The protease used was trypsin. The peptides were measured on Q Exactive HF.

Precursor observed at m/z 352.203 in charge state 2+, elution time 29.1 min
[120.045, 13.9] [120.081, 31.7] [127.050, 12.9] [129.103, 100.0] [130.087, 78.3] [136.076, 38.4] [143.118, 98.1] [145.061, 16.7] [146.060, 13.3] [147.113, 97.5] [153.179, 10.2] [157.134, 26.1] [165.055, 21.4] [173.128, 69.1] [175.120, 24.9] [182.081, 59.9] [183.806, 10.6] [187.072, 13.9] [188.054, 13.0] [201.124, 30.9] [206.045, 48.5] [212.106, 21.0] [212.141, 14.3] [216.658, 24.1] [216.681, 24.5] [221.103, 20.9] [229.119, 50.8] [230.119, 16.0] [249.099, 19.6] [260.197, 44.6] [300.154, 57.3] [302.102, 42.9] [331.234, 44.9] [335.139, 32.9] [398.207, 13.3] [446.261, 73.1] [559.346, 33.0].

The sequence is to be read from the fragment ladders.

For precursor m/z 352.203 and charge 2+: neutral mass 702.391 Da.

y ladder (C-terminus first), start = water + proton (19.018):
y1 147.113: +128.095 = K
y2 260.197: +113.084 = L/I
y3 331.234: +71.037 = A
y4 446.261: +115.027 = D
y5 559.346: +113.085 = L/I
Step from the final y ion to the whole peptide (MH+): 144.05 = a gap (could be G + S, in either order)

Putting the steps together: [144.05]LDALK. This is not a full sequence. Any L could be I.

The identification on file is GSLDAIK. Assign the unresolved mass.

144.05 = GS (calculated 144.053)
Calculated mass 702.391 Da; observed 702.391 Da.

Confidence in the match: very strong, 99%
Ions assigned:
- y1, 147.113
- y2, 260.197
- y3, 331.234
- y4, 446.261
- y5, 559.346
- b2, 145.061
- y1-H2O, 129.103
- y1-NH3, 130.087
- b2-H2O, 127.050
- int(LDA), 300.154